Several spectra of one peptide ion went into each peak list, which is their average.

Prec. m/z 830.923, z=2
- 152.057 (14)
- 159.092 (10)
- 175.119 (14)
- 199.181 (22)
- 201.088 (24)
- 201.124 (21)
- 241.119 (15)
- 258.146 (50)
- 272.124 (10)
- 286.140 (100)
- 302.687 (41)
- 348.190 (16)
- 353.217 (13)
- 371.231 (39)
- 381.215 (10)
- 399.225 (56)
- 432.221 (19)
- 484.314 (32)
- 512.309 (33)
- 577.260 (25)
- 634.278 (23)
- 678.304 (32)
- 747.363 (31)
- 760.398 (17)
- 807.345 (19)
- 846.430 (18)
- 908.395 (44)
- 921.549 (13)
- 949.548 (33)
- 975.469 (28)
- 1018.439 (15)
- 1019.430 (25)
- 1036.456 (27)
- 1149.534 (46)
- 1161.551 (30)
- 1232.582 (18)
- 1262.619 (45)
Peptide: N[Deamidated]GLILLQTETGGDNSK (confidence 99%)
Modifications: deamidation on N1
Molecular formula: C69H117N19O28
Calculated monoisotopic mass: 1659.8315 Da
Backbone bonds with an ion: 9 of 15
Stretches of unproven order: N1-L3, G11-D13, N14-K16
Peak labels:
258.146 a3
286.140 b3
348.190 y3
371.231 a4
381.215 b4-H2O
399.225 b4
484.314 a5
512.309 b5
577.260 y6
678.304 y7
807.345 y8
908.395 y9
1018.439 y10-H2O
1019.430 y10-NH3
1036.456 y10
1149.534 y11
1262.619 y12

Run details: Origin (species): Escherichia coli. Fragmentation technique: HCD.